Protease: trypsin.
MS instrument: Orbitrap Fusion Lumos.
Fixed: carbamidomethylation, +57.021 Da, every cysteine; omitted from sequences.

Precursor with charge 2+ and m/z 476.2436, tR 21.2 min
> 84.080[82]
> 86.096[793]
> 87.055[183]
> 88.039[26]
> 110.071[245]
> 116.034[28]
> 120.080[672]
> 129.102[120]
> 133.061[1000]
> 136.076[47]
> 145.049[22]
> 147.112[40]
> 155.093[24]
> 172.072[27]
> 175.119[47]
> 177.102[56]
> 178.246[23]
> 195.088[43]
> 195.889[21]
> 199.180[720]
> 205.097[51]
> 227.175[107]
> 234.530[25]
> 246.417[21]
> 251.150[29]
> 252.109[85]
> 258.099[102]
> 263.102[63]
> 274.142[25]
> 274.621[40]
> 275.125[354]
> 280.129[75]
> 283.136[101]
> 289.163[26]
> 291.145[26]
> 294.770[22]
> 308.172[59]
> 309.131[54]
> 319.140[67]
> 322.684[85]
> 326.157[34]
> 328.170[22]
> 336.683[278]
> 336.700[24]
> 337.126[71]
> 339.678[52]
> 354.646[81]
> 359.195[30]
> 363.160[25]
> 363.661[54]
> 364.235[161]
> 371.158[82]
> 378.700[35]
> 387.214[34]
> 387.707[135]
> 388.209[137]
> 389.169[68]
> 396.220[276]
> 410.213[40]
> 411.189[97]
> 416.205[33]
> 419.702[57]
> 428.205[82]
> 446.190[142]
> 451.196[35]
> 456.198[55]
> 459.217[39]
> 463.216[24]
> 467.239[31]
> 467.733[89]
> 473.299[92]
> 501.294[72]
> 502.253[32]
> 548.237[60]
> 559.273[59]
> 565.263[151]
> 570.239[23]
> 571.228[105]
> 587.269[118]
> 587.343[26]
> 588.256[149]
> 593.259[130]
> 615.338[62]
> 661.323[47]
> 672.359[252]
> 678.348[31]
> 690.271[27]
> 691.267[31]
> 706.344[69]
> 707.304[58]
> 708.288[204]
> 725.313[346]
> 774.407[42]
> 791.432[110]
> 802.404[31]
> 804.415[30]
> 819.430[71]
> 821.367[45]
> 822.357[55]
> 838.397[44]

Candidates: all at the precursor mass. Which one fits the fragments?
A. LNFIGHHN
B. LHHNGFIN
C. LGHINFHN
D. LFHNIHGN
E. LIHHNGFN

Option E: LIHHNGFN. b and y ion matches: 5 for A, 10 for B, 6 for C, 5 for D and 18 for E.

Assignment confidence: 0.99
Interpreted peaks: 133.06 y1 | 86.10 Imm-L/I | 199.18 a2 | 120.08 Imm-F | 275.13 internal HH | 725.31 y6 | 336.68 b6 2+ | 672.36 b6 | 110.07 Imm-H | 708.29 y6-NH3 | 87.06 Imm-N | 364.24 b3 | 588.26 y5 | 446.19 internal HHNG | 388.21 internal IHH | 791.43 a7 | 227.18 b2 | 571.23 y5-NH3 | 411.19 y7-NH3 2+ | 473.30 a4 | 467.73 precursor-NH3 2+ | 252.11 internal HN | 354.65 y6-NH3 2+ | 280.13 y2 | 501.29 b4 | 819.43 b7 | 389.17 internal HHN | 319.14 y3-H2O | 263.10 y2-NH3 | 615.34 b5 | 308.17 b5 2+ | 419.70 y7 2+ | 177.10 internal GF-CO | 456.20 internal HNGF | 309.13 internal HNG | 205.10 internal GF | 821.37 y7-NH3 | 838.40 y7 | 410.21 b7 2+ | 451.20 y4 | 502.25 internal IHHN | 802.40 b7-NH3 | 467.24 precursor-H2O 2+ | 251.15 b4 2+ | 116.03 y1-NH3 | 172.07 internal NG | 587.34 a5 | 363.16 y6 2+ | 328.17 b6-NH3 2+